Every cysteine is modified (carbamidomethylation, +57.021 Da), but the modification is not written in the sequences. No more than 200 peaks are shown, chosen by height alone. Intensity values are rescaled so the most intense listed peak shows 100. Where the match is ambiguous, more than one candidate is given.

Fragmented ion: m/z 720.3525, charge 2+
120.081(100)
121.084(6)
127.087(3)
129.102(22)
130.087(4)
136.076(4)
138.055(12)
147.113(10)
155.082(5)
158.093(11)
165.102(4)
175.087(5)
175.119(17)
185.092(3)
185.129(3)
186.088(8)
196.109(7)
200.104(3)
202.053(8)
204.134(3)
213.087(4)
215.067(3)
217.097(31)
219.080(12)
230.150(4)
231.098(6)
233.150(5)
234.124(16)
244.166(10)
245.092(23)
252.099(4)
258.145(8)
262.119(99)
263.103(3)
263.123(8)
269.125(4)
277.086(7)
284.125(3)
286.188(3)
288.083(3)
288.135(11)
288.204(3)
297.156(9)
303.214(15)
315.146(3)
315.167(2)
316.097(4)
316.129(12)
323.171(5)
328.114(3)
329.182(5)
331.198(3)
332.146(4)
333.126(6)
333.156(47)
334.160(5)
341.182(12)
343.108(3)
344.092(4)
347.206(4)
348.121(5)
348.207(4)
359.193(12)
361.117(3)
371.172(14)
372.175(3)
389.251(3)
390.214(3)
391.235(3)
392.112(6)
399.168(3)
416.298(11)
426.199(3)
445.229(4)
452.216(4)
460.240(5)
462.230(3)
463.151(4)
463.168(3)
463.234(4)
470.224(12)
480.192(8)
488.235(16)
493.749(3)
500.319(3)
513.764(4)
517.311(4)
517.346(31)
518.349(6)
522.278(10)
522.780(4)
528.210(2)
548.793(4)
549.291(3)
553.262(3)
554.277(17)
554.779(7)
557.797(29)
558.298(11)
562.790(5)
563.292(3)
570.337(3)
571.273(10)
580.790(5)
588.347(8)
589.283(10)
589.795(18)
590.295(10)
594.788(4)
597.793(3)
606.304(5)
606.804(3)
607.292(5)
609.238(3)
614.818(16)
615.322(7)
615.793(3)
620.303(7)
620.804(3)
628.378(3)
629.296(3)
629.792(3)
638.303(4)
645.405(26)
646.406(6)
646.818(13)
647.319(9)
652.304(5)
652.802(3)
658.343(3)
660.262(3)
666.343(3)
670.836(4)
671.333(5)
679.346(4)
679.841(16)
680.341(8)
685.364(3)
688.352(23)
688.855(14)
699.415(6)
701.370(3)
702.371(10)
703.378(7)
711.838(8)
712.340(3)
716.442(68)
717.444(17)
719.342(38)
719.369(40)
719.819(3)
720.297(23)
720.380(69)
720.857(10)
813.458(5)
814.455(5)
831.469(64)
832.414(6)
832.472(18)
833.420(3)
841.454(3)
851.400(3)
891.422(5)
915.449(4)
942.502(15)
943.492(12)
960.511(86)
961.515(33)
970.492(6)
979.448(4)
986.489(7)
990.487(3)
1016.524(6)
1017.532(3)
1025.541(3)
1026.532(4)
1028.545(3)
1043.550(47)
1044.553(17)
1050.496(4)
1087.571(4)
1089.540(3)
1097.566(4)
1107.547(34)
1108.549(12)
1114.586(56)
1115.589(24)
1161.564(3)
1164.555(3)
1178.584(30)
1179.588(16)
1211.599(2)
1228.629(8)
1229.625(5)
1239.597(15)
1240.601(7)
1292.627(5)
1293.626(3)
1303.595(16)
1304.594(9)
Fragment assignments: 147.113: y1 +K, 303.214: y2 +R, 416.298: y3 +L, 517.346: y4 +T, 645.405: y5 +Q, 716.442: y6 +A, 831.469: y7 +D, 960.511: y8 +E, 1107.547: y9 +M[Oxidation], 554.277: y9++, 1178.584: y10 +A, 589.795: y10++, 1292.627: y11 +N, 646.818: y11++, 262.119: b2 +FN, 333.156: b3 +A, 480.192: b4 +M[Oxidation], 609.238: b5 +E, 129.102: y1-H2O, 130.087: y1-NH3, 286.188: y2-NH3, 500.319: y4-NH3, 628.378: y5-NH3, 699.415: y6-NH3, 813.458: y7-H2O, 942.502: y8-H2O, 943.492: y8-NH3, 1043.550: y9-CH4SO, 1089.540: y9-H2O, 522.278: y9-CH4SO++, 1114.586: y10-CH4SO, 1161.564: y10-NH3, 557.797: y10-CH4SO++, 580.790: y10-H2O++, 1228.629: y11-CH4SO, 614.818: y11-CH4SO++, 245.092: b2-NH3, 315.146: b3-H2O, 316.129: b3-NH3, 463.168: b4-NH3, 660.262: b6-CH4SO, 234.124: a2, 688.352: prec-CH4SO++, 711.838: prec-NH3++, 158.093: int(NA-CO), 186.088: int(NA), 200.104: int(AQ), 219.080: int(AM[Oxidation]), 277.086: int(M[Oxidation]E), 333.126: int(NAM[Oxidation]), 348.121: int(AM[Oxidation]E), 392.112: int(M[Oxidation]ED), 463.151: int(AM[Oxidation]ED), 120.081: imm(F), 121.084: imm(F) M+1, 263.123: b2 M+1, 334.160: b3 M+1, 518.349: y4 M+1, 522.780: y9-CH4SO++ M+1, 554.779: y9++ M+1, 558.298: y10-CH4SO++ M+1, 590.295: y10++ M+1, 615.322: y11-CH4SO++ M+1, 646.406: y5 M+1, 647.319: y11++ M+1, 688.855: prec-CH4SO++ M+1, 712.340: prec-NH3++ M+1, 717.444: y6 M+1, 832.472: y7 M+1, 961.515: y8 M+1, 1044.553: y9-CH4SO M+1, 1108.549: y9 M+1, 1115.589: y10-CH4SO M+1, 1179.588: y10 M+1, 1229.625: y11-CH4SO M+1, 1293.626: y11 M+1
Peptide: FNAM[Oxidation]EDAQTLRK
Certainty: 99%
Formula: C60H98N18O21S; Monoisotopic mass: 1438.6875 Da; Error: +2.1 ppm; Bonds covered: 11 of 11; Protein: Annexin A4 (ANXA4, P09525); Species: Homo sapiens; Measured neutral mass: 1438.690 Da; Residues whose order the peaks leave open: none

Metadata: Sample source (organism): Homo sapiens. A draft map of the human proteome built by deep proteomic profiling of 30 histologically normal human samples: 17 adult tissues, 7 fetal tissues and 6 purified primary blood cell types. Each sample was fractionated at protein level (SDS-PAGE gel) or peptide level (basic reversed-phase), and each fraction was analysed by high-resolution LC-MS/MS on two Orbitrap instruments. Sample conditions: clinical group: histologically normal; time: fetal; material: gut; extract: basic reversed-phase peptide fractionation; method: basic reversed-phase fractionation, LTQ Orbitrap Elite; fraction: 02. Fragmented by HCD.